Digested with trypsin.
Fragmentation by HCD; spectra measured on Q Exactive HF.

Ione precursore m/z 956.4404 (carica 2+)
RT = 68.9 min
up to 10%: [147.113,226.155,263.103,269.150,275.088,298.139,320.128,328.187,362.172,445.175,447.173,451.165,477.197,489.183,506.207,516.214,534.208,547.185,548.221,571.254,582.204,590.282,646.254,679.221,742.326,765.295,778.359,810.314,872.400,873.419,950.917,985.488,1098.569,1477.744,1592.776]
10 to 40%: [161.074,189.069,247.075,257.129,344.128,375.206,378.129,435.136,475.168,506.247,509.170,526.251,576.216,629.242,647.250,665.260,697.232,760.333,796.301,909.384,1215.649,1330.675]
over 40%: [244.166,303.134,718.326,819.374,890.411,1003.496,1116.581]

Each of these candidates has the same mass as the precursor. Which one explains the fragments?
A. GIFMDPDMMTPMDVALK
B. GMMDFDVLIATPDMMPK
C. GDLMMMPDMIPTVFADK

Answer B: GMMDFDVLIATPDMMPK.

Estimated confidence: 99%
Peaks accounted for:
m/z 147.113: y(1)+
m/z 244.166: y(2)+
m/z 375.206: y(3)+
m/z 506.247: y(4)+
m/z 718.326: y(6)+
m/z 819.374: y(7)+
m/z 890.411: y(8)+
m/z 1003.496: y(9)+
m/z 1116.581: y(10)+
m/z 1215.649: y(11)+
m/z 1330.675: y(12)+
m/z 1477.744: y(13)+
m/z 1592.776: y(14)+
m/z 189.069: b(2)+
m/z 435.136: b(4)+
m/z 582.204: b(5)+
m/z 697.232: b(6)+
m/z 796.301: b(7)+
m/z 909.384: b(8)+
m/z 226.155: y(2)-H2O+
m/z 872.400: y(8)-H2O+
m/z 985.488: y(9)-H2O+
m/z 1098.569: y(10)-H2O+
m/z 679.221: b(6)-H2O+
m/z 161.074: a(2)+
m/z 247.075: internal MD
m/z 263.103: internal DF
m/z 328.187: internal DVL
m/z 344.128: internal PDM
m/z 362.172: internal FDV
m/z 378.129: internal DFD
m/z 445.175: internal TPDM
m/z 475.168: internal PDMM
m/z 477.197: internal DFDV
m/z 509.170: internal MDFD